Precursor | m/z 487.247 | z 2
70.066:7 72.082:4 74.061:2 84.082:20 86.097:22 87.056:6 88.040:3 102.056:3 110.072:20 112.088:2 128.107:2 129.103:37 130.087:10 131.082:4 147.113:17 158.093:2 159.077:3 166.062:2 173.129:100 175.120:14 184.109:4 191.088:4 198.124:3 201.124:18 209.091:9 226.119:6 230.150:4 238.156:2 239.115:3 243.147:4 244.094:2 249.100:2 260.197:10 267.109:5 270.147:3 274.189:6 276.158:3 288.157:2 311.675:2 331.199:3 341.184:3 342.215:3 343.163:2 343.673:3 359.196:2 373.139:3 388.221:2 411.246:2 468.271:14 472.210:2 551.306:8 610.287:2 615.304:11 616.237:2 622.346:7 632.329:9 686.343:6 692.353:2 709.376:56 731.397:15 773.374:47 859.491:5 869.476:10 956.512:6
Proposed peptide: SISAM[Oxidation]GHVR, secure, 99%
Mods: oxidation on M5; Molecular formula: C39H68N14O13S; Calculated mass: 972.4811 Da; Bond coverage: 7 of 8; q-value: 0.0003; Protein match: Vitamin B12-dependent ribonucleotide reductase (nrdJ, A0ABY3YX39); Organism: Streptomyces rimosus
Fragment annotation: imm V (72.082) | imm L/I (86.097) | imm H (110.072) | imm R-NH3 (112.088) | internal-SA-CO (131.082) | y1-NH3 (158.093) | internal-SA (159.077) | a2 (173.129) | y1 (175.120) | b2 (201.124) | b3-H2O (270.147) | y2 (274.189) | b3 (288.157) | y6-CH4SO 2+ (311.675) | a4 (331.199) | b4-H2O (341.184) | y6 2+ (343.673) | b4 (359.196) | y3 (411.246) | y4 (468.271) | y5-CH4SO (551.306) | y5 (615.304) | y6-CH4SO (622.346) | y6 (686.343) | y7-CH4SO (709.376) | y7 (773.374)

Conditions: The sample was sourced from Streptomyces rimosus subsp. rimosus. Sample conditions: material: cells. The digestion used trypsin. Data acquired on Q Exactive HF. Where isotope peaks gave a fragment's charge, it was converted to its singly charged m/z.